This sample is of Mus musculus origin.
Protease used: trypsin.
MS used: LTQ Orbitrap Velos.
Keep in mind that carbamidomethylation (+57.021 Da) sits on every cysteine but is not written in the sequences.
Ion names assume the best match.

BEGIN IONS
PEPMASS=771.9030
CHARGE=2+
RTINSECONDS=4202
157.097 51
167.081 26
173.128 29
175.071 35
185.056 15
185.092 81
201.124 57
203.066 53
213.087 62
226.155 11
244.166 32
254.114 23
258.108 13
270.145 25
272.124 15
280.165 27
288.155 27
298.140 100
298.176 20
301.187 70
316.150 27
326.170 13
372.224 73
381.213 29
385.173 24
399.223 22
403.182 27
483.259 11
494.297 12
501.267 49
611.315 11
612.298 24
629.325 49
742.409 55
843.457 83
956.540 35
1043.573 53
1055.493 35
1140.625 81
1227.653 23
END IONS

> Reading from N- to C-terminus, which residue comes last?
K (lysine).

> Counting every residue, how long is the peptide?
15 residues in total.

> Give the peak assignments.
244.166 [y2 +PK], 301.187 [y3 +G], 372.224 [y4 +A], 501.267 [y5 +E], 629.325 [y6 +Q], 742.409 [y7 +L], 843.457 [y8 +T], 956.540 [y9 +L], 1043.573 [y10 +S], 1140.625 [y11 +P], 1227.653 [y12 +S], 203.066 [b2 +DS], 316.150 [b3 +I], 403.182 [b4 +S], 226.155 [y2-H2O], 483.259 [y5-H2O], 611.315 [y6-H2O], 612.298 [y6-NH3], 185.056 [b2-H2O], 298.140 [b3-H2O], 385.173 [b4-H2O], 175.071 [a2], 288.155 [a3], 157.097 [SP-CO internal], 167.081 [SP-H2O internal], 173.128 [SI-CO internal], 185.092 [SP internal], 201.124 [SI internal], 254.114 [SPS-H2O internal], 258.108 [QE internal], 272.124 [SPS internal], 280.165 [ISP-H2O internal], 298.176 [ISP internal], 399.223 [PSLT internal]

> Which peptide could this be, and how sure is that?
1) DSISPSLTLQEAGPK	99%

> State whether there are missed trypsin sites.
None.

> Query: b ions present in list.
b2, b3 and b4.

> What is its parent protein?
Mucin-2 (Muc5ac, E9QAQ8), residues 3039 to 3053 (other genes whose proteins hold it: 1).